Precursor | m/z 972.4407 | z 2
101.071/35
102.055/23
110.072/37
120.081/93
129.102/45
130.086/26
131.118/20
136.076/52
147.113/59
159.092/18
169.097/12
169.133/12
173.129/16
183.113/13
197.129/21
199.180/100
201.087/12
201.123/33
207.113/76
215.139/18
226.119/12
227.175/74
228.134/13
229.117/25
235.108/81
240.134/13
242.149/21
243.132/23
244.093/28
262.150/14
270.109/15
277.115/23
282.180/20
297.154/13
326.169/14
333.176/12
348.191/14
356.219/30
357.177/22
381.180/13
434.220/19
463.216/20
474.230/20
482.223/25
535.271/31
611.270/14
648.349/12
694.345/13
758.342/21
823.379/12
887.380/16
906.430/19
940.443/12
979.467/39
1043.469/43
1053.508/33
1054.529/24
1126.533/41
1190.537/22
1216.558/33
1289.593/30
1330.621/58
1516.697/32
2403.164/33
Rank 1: SFIDQYFGVEFETSM(+15.99)K
Certainty: 0.99
Mods: oxidation on M15; Elemental formula: C89H126N18O29S; Bonds covered: 11 of 15; Protein: Ubiquitin carboxyl-terminal hydrolase (usp14, Q803B3); Protein's organism: Danio rerio; Measured neutral mass: 1942.867 Da
Fragment annotation: y(1) (147.113) | y(3) (381.180) | y(4) (482.223) | y(5) (611.270) | y(6) (758.342) | y(7) (887.380) | y(9) (1043.469) | y(10) (1190.537) | b(2) (235.108) | b(3) (348.191) | b(4) (463.216) | y(1)-H2O (129.102) | y(1)-NH3 (130.086) | y(7)-CH4SO (823.379) | y(9)-CH4SO (979.467) | y(10)-CH4SO (1126.533) | a(2) (207.113) | p-CH4SO++ (940.443) | IDQ internal (357.177) | Q immonium (101.071) | E immonium (102.055) | F immonium (120.081) | Y immonium (136.076)

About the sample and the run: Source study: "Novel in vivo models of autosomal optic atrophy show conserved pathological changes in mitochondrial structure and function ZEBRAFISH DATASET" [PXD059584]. Species sampled: Danio rerio. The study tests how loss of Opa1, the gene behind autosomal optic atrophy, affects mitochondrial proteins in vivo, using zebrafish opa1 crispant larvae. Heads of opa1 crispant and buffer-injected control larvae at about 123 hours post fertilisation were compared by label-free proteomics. Experimental condition: material: larval heads. The digestion used trypsin. Data acquired on Q Exactive. These are deconvoluted peaks, so an ion of higher charge, the precursor included, can appear at its 1+ m/z.